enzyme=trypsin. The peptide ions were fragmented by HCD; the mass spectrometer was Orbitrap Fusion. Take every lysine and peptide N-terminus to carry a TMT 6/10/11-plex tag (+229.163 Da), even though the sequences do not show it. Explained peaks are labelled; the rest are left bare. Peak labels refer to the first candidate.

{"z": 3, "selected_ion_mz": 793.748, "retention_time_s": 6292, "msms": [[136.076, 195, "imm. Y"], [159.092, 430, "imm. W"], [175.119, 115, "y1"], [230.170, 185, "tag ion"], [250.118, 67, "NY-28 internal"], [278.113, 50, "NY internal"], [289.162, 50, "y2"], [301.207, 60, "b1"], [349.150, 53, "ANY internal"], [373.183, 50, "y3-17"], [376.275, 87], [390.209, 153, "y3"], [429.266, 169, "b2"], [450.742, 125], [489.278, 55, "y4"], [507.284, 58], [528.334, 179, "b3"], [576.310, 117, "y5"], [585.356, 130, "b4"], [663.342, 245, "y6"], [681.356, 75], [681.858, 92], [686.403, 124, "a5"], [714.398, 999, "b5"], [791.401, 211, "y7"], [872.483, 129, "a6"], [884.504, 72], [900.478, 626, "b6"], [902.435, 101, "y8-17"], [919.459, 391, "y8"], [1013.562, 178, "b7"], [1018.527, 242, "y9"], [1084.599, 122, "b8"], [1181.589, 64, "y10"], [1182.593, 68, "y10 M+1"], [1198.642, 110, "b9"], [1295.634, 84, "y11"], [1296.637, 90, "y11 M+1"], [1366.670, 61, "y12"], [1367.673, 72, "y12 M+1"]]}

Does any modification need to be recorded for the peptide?
No, none.

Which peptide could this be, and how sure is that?
AQVGEWLANYVQQSSVTNR - 0.99

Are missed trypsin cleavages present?
No site was missed.

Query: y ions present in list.
y1, y2, y3, y4, y5, y6, y7, y8, y9, y10, y11 and y12.

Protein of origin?
glutamyl aminopeptidase (CG8775, Q86P55), residues 1016 to 1034; the same sequence is also encoded elsewhere (other genes: 4).